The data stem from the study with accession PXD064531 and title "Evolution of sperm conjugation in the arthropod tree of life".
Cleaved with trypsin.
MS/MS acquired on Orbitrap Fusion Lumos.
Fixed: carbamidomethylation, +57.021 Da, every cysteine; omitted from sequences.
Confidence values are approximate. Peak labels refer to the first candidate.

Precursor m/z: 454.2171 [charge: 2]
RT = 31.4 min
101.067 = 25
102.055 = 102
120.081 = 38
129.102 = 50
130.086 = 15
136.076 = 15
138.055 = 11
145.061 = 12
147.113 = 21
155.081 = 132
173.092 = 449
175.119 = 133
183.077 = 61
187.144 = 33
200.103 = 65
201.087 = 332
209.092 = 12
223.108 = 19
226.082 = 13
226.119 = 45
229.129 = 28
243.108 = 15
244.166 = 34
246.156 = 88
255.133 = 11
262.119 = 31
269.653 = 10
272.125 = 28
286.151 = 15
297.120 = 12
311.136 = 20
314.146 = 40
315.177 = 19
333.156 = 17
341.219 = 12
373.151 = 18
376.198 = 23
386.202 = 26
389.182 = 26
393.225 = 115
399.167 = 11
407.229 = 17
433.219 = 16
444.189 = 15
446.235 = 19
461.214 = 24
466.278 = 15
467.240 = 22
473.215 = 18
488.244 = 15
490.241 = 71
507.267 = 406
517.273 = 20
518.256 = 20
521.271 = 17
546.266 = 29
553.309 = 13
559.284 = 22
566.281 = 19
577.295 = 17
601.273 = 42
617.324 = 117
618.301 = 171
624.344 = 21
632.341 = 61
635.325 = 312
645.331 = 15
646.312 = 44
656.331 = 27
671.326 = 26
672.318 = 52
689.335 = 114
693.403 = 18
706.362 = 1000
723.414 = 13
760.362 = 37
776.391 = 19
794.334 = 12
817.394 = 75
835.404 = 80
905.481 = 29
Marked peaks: y1 +R = 175.119, y4 +AAE = 446.235, y5 +A = 517.273, y6 +E = 646.312, y7 +N = 760.362, b2 +FN = 262.119, y2-H2O = 286.151, b3-H2O = 373.151, b4-H2O = 444.189, imm E = 102.055, imm F = 120.081
Ranked matches:
1) FNEAAAER (confidence 0.90)
Modified residues: none | Molecular formula: C38H58N12O14 | Calculated mass: 906.4195 Da | Error: +0.1 ppm | Intensity explained: 9% | Bonds covered: 5 of 7 | Order not fixed by the main ion series: A5-E7
Apparently also in the isolation window: AEAQNFAR [z=2] - b2 = 201.087, y2 = 246.156, b3 = 272.125, y3 = 393.225, y4 = 507.267, y5 = 635.325, y6 = 706.362, y7 = 835.404